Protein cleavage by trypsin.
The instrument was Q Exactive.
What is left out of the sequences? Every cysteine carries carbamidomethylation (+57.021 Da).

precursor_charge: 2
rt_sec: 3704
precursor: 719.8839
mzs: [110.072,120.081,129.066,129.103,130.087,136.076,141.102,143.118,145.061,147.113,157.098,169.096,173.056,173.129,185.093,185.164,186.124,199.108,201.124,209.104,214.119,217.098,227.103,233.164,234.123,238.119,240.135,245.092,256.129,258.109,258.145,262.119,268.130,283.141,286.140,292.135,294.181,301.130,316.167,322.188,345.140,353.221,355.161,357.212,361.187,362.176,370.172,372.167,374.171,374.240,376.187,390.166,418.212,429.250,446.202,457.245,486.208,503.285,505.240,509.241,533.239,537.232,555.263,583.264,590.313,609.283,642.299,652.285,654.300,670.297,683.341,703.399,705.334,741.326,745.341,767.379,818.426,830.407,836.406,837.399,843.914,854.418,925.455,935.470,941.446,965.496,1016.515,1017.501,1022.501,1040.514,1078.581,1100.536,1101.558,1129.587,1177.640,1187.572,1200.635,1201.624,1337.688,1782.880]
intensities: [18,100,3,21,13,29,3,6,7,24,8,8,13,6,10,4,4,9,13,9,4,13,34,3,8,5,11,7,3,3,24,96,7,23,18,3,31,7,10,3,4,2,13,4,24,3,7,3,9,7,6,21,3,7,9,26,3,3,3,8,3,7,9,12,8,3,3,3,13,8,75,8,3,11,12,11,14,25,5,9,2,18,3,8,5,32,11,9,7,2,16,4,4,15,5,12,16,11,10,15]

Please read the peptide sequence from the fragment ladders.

The precursor m/z of 719.8839 at charge 2+ translates to a neutral mass of 1437.753 Da.

y ions read from the C-terminal end; the starting point is water plus a proton (19.018):
y1 147.113: +128.095 = K
y3 374.240: +227.127 = tentatively A + R, or L/I + N, or Q + V, order unknown
y4 503.285: +129.045 = E
y5 590.313: +87.028 = S
y6 703.399: +113.086 = L/I
y7 818.426: +115.027 = D
y8 965.496: +147.070 = F
y9 1078.581: +113.085 = L/I
y10 1177.640: +99.059 = V
From the last y ion to the intact peptide (MH+): 261.12 = tentatively F + N, order unknown

Starting from a proton (1.007), the b series reads from the N-terminus:
b2 262.119: +261.112 = tentatively F + N, order unknown
b3 361.187: +99.068 = V

So far the sequence reads <261.112>VLFDLSE<227.127>K, with masses in place of the unread parts. I and L are not distinguished.

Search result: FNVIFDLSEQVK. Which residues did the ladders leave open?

FN weighs 261.111, for the gap of 261.112.
QV weighs 227.127, for the gap of 227.127.
Peptide mass: 1437.750 Da (calculated).

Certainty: 99%
Fragment assignments:
  120.081 imm. F
  262.119 b2+
  965.496 y8+
  457.245 b4-NH3+
  361.187 b3+
  147.113 y1+
  129.103 y1-H2O+
  1078.581 y9+
  818.426 y7+
  130.087 y1-NH3+
  234.123 a2+
  590.313 y5+
  703.399 y6+
  374.240 y3+
  245.092 b2-NH3+
  376.187 int. IFD
  1177.640 y10+
  345.140 int. SEQ
  357.212 y3-NH3+
  503.285 y4+
Another precursor seems to contribute: DGISPANYHALSVFPEYFK [z=3] - b2+ 173.056, b3+ 286.140, y2+ 294.181, y5+ 683.341, y6+ 830.407, y8+ 1016.515, y9+ 1129.587, y10+ 1200.635, y11+ 1337.688, y15+ 1782.880